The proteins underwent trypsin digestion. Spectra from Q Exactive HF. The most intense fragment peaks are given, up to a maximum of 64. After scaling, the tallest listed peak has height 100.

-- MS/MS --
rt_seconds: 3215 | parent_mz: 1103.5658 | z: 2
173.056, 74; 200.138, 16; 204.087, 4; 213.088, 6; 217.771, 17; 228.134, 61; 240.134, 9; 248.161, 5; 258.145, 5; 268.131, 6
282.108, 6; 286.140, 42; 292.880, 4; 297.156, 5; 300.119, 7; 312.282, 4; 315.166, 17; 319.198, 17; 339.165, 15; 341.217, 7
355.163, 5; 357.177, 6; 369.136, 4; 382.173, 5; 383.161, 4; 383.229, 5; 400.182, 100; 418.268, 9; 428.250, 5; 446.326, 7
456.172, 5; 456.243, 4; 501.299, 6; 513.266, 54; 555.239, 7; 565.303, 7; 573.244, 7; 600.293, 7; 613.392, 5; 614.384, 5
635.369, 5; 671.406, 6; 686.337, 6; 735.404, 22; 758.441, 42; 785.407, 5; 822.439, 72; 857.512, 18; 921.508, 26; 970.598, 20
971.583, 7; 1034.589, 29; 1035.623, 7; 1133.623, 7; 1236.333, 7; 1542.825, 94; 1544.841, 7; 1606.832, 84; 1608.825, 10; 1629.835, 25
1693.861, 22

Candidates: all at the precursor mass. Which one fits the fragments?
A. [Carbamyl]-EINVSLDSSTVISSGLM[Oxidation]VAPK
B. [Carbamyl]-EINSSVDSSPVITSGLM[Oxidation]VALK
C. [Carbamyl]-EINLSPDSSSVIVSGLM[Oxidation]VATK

Answer: C
Counting the matched b and y ions gives 3 for A, 3 for B and 15 for C.

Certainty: 90%
Fragment ions: b1 173.056, int(IN-CO) 200.138, int(PD) 213.088, int(IN) 228.134, y2 248.161, a2 258.145, b2-H2O 268.131, int(SPD-H2O) 282.108, b2 286.140, int(NLS-H2O) 297.156, int(SPD) 300.119, int(NLS) 315.166, y3 319.198, int(INL) 341.217, b3-H2O 382.173, b3-NH3 383.161, b3 400.182, y4 418.268, int(INLS) 428.250, y5-CH4SO 501.299, b4 513.266, y5 565.303, b5 600.293, y6-CH4SO 614.384, y7-CH4SO 671.406, y7 735.404, y8-CH4SO 758.441, y8 822.439, y9-CH4SO 857.512, y9 921.508, y10-CH4SO 970.598, y10 1034.589, y16 1606.832, y17 1693.861